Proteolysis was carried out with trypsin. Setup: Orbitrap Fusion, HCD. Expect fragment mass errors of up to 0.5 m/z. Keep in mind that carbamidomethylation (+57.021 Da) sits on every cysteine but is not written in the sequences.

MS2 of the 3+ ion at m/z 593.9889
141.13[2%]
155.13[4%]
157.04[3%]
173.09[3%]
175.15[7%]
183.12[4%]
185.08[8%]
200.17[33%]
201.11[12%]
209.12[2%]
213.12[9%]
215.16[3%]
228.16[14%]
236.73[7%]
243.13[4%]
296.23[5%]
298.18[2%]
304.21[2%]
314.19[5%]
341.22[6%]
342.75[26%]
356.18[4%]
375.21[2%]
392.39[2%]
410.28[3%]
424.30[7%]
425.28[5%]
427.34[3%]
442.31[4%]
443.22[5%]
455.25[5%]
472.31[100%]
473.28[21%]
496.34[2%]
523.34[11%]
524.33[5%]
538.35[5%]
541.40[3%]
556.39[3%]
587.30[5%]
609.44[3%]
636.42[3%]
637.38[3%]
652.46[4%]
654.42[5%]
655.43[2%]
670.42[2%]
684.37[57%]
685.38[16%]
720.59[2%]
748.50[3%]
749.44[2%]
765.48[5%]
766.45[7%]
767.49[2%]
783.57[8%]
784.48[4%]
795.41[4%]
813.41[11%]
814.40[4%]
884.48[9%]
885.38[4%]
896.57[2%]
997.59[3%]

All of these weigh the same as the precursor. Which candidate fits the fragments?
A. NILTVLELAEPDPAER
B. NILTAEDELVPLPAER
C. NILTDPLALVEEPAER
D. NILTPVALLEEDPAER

Answer: A

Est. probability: 0.99
Peak annotations: 175.15 y1, 200.17 a2, 228.16 b2, 304.21 y2, 341.22 b3, 342.75 y6²⁺, 375.21 y3, 424.30 b4-H2O, 442.31 b4, 455.25 y4-NH3, 472.31 y4, 473.28 y4 13C, 523.34 b5-H2O, 541.40 b5, 587.30 y5, 636.42 b6-H2O, 637.38 b6-NH3, 654.42 b6, 655.43 b6 13C, 684.37 y6, 685.38 y6 13C, 720.59 y13²⁺, 765.48 b7-H2O, 766.45 b7-NH3, 767.49 b7-NH3 13C, 783.57 b7, 784.48 b7 13C, 795.41 y7-H2O, 813.41 y7, 814.40 y7 13C, 884.48 y8, 885.38 y8 13C, 896.57 b8, 997.59 y9